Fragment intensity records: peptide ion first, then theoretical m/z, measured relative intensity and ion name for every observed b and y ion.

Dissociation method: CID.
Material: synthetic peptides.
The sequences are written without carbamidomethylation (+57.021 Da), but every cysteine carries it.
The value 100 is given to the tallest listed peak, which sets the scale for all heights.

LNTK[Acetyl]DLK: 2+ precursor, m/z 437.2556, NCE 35
147.113	12 y1,
228.134	35 b2,
260.197	92 y2,
323.692	3 y5++,
329.182	7 b3,
375.224	9 y3,
380.714	5 y6++,
499.287	3 b4,
545.329	18 y4,
614.314	81 b5,
646.377	100 y5,
727.398	9 b6,
760.420	21 y6

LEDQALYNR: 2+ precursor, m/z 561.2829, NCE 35
175.119	4 y1,
243.134	32 b2,
289.162	18 y2,
358.161	14 b3,
382.706	2 y6++,
440.220	5 y7++,
452.225	84 y3,
486.219	14 b4,
504.741	4 y8++,
565.309	7 y4,
636.346	46 y5,
670.341	30 b6,
764.405	21 y6,
833.404	10 b7,
879.432	100 y7,
947.447	4 b8,
1008.474	7 y8

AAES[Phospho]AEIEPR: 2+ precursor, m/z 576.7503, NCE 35
175.119	4 y1,
272.172	100 y2,
401.214	89 y3,
439.122	3 b4,
505.713	30 y8++,
510.160	6 b5,
514.298	53 y4,
541.232	36 y9++,
639.202	20 b6,
643.341	39 y5,
714.378	9 y6,
752.286	24 b7,
881.329	42 b8,
978.382	1 b9,
1010.419	2 y8

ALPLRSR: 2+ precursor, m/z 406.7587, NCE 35
175.119	3 y1,
185.128	4 b2,
262.151	3 y2,
314.698	100 y5++,
371.240	6 y6++,
395.265	1 b4,
418.252	1 y3,
531.336	2 y4,
551.366	2 b5,
628.389	19 y5,
638.398	3 b6

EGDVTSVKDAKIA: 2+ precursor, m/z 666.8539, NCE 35
203.139	3 y2,
302.098	4 b3,
331.234	2 y3,
372.734	3 y7++,
401.167	3 b4,
402.271	13 y4,
408.709	3 b8++,
466.774	7 y9++,
502.214	4 b5,
516.308	15 y10++,
517.298	5 y5,
565.788	28 b11++,
573.822	3 y11++,
589.246	3 b6,
602.333	10 y12++,
622.330	100 b12++,
645.393	15 y6,
688.315	3 b7,
744.461	4 y7,
831.493	10 y8,
931.437	24 b9,
932.541	22 y9,
1002.474	11 b10,
1031.609	2 y10,
1130.569	15 b11

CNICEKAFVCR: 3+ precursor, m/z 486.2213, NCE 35
175.119	3 y1,
217.613	2 y3++,
275.081	15 b2,
291.147	9 y4++,
326.665	6 y5++,
335.150	16 y2,
388.165	13 b3,
390.713	11 y6++,
403.170	4 b6++,
434.218	48 y3,
438.689	11 b7++,
455.234	19 y7++,
512.223	4 b8++,
535.250	100 y8++,
548.196	4 b4,
581.286	48 y4,
591.792	76 y9++,
641.773	2 b10++,
648.813	27 y10++,
652.324	31 y5,
677.238	7 b5,
780.419	2 y6,
805.333	3 b6,
876.370	3 b7,
909.461	1 y7

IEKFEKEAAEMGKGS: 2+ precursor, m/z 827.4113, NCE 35
243.134	1 b2,
291.166	4 y3,
348.188	11 y4,
371.229	5 b3,
479.228	20 y5,
488.261	1 b8++,
504.245	2 y10++,
518.297	18 b4,
588.301	5 b10++,
608.271	12 y6,
642.300	7 y12++,
647.340	21 b5,
653.821	18 b11++,
679.308	16 y7,
682.332	9 b12++,
706.348	89 y13++,
746.379	100 b13++,
750.345	20 y8,
770.869	17 y14++,
774.890	45 b14++,
775.435	36 b6,
879.388	17 y9,
904.477	11 b7,
975.515	21 b8,
1007.483	27 y10,
1046.552	29 b9,
1136.525	21 y11,
1175.594	50 b10,
1283.594	30 y12,
1306.635	32 b11,
1363.656	18 b12,
1411.689	4 y13

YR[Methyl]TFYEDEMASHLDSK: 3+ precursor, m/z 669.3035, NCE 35
234.145	9 y2,
343.677	1 y6++,
349.172	2 y3,
379.196	1 y7++,
444.716	2 y8++,
462.256	2 y4,
495.222	1 b7++,
509.237	2 y9++,
559.743	4 b8++,
566.751	2 y10++,
582.303	2 b4,
599.315	3 y5,
625.263	3 b9++,
631.272	2 y11++,
660.782	16 b10++,
686.347	7 y6,
745.367	3 b5,
757.384	9 y7,
772.827	4 b12++,
829.369	6 b13++,
836.862	1 y14++,
874.409	4 b6,
886.883	100 b14++,
888.424	24 y8,
921.920	2 y15++,
930.399	5 b15++,
989.436	6 b7,
1017.467	1 y9,
1118.479	5 b8,
1132.494	1 y10,
1249.519	2 b9

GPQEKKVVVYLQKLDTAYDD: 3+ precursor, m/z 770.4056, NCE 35
249.072	6 y2,
412.135	10 y3,
433.758	4 b8++,
483.172	11 y4,
540.278	1 b5,
564.824	11 b10++,
584.220	5 y5,
621.366	15 b11++,
668.373	4 b6,
672.820	8 y11++,
685.396	15 b12++,
699.247	5 y6,
749.443	21 b13++,
805.985	20 b14++,
812.331	6 y7,
863.499	39 b15++,
866.509	6 b8,
885.470	3 y15++,
914.022	24 b16++,
940.426	15 y8,
949.517	95 y16++,
965.578	8 b9,
1014.038	3 y17++,
1031.073	100 b18++,
1068.484	10 y9,
1088.586	10 b19++,
1128.641	4 b10,
1181.568	6 y10,
1241.725	3 b11,
1344.632	4 y11,
1443.700	1 y12

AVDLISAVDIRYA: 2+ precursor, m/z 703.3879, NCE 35
253.118	8 y2,
286.140	3 b3,
368.703	1 y6++,
399.224	7 b4,
404.222	5 y7++,
409.219	17 y3,
504.280	5 y9++,
512.308	16 b5,
522.303	12 y4,
560.822	7 y10++,
577.332	48 b11++,
599.340	14 b6,
618.335	10 y11++,
637.330	35 y5,
658.864	100 b12++,
667.869	42 y12++,
670.377	35 b7,
736.399	20 y6,
769.445	19 b8,
807.436	12 y7,
884.472	13 b9,
894.468	27 y8,
997.556	15 b10,
1007.552	7 y9,
1153.658	27 b11,
1235.663	2 y11

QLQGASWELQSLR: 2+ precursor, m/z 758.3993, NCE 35
242.150	2 b2,
288.203	5 y2,
370.208	8 b3,
375.235	37 y3,
427.230	2 b4,
498.267	6 b5,
503.294	34 y4,
573.799	2 y10++,
585.299	4 b6,
616.378	37 y5,
637.828	34 y11++,
694.370	3 y12++,
745.420	37 y6,
771.378	2 b7,
900.421	7 b8,
931.500	50 y7,
1013.505	8 b9,
1018.532	100 y8,
1089.569	11 y9,
1141.564	13 b10,
1146.590	54 y10,
1228.596	3 b11,
1274.649	22 y11,
1341.680	5 b12

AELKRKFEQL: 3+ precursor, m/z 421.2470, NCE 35
132.102	9 y1,
201.087	26 b2,
363.735	3 b6++,
389.203	3 y3,
437.269	3 b7++,
474.785	6 y7++,
501.790	28 b8++,
531.327	59 y8++,
565.819	100 b9++,
595.848	6 y9++